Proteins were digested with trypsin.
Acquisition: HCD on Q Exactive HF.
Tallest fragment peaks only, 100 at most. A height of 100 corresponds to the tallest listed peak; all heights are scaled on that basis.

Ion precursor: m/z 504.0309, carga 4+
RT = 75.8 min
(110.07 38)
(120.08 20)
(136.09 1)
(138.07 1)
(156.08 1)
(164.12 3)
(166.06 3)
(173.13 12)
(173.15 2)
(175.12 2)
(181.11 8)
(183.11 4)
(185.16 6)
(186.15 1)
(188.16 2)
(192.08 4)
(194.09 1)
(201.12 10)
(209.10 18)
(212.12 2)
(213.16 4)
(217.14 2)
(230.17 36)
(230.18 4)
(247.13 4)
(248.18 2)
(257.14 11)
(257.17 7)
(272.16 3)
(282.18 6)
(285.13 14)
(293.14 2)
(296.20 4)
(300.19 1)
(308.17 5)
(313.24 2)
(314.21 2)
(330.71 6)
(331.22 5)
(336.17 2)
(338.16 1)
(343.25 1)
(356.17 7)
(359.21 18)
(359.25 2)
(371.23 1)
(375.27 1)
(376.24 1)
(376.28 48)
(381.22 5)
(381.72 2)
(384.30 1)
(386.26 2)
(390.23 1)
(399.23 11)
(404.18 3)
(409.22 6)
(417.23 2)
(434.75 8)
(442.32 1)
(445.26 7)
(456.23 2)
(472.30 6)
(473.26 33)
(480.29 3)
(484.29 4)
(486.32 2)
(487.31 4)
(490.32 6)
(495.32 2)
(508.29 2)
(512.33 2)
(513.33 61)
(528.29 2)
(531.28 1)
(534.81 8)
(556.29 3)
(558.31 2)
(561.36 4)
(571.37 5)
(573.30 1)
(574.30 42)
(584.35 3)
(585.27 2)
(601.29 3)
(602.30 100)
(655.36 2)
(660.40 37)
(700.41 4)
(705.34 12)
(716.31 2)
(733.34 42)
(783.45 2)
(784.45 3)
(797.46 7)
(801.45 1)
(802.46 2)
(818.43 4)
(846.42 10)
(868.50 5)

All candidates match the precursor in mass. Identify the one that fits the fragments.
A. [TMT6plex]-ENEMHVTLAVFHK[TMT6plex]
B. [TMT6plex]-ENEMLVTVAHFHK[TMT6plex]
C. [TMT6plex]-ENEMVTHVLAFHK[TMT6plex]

B, [TMT6plex]-ENEMLVTVAHFHK[TMT6plex]. Series b and y, matched ions: 10 for A, 17 for B and 11 for C.

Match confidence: near certain, 99%
Ion assignments:
y(1): 376.28
y(2): 513.33
y(2)^2+: 257.17
y(3): 660.40
y(3)^2+: 330.71
y(4): 797.46
y(4)^2+: 399.23
y(5): 868.50
y(5)^2+: 434.75
y(6)^2+: 484.29
y(7)^2+: 534.81
y(8)^2+: 584.35
b(1): 359.21
b(2): 473.26
b(3): 602.30
b(4): 733.34
b(5): 846.42
y(1)-NH3: 359.25
y(2)-H2O: 495.32
b(2)-NH3: 456.23
b(3)-NH3: 585.27
b(4)-NH3: 716.31
a(1): 331.22
a(2): 445.26
a(3): 574.30
a(4): 705.34
a(5): 818.43
internal VT-CO: 173.13
internal AH-CO: 181.11
internal VT-H2O: 183.11
internal LV-CO: 185.16
internal VT: 201.12
internal AH: 209.10
internal LV: 213.16
internal HF-CO: 257.14
internal TVA: 272.16
internal VTV-H2O: 282.18
internal HF: 285.13
internal LVT-H2O: 296.20
internal VTV: 300.19
internal VAH: 308.17
internal LVT: 314.21
internal AHF: 356.17
internal VTVA: 371.23
internal TVAH: 409.22
imm(H): 110.07
imm(F): 120.08
tag ion: 230.17